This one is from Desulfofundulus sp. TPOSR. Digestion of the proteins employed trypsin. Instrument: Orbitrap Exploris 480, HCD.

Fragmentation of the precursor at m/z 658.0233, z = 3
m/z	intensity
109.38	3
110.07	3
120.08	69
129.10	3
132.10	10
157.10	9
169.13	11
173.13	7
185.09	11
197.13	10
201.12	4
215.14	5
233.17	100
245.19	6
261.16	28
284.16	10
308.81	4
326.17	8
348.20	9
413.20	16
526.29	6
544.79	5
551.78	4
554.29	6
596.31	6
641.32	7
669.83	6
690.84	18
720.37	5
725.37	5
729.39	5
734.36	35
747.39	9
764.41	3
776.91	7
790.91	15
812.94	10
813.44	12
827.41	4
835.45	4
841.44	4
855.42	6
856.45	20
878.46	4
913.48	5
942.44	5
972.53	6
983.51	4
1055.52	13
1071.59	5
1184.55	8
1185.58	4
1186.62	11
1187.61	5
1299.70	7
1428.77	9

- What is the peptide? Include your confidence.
  #1 FISPVELDVDKHAFEIL 0.98

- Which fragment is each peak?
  [(110.07, "imm H"), (120.08, "imm F"), (132.10, "y1"), (157.10, "internal SP-28"), (169.13, "internal PV-28"), (173.13, "internal IS-28"), (185.09, "internal SP"), (197.13, "internal PV"), (201.12, "internal IS"), (233.17, "a2"), (245.19, "y2"), (261.16, "b2"), (284.16, "internal SPV"), (326.17, "internal PVE"), (348.20, "b3"), (413.20, "internal SPVE"), (554.29, "internal PVELD"), (729.39, "y6"), (764.41, "y13^2"), (790.91, "b14-18^2"), (812.94, "y14^2"), (813.44, "y14^2 13C"), (856.45, "y15^2"), (972.53, "y8"), (1071.59, "y9"), (1186.62, "y10"), (1299.70, "y11"), (1428.77, "y12")]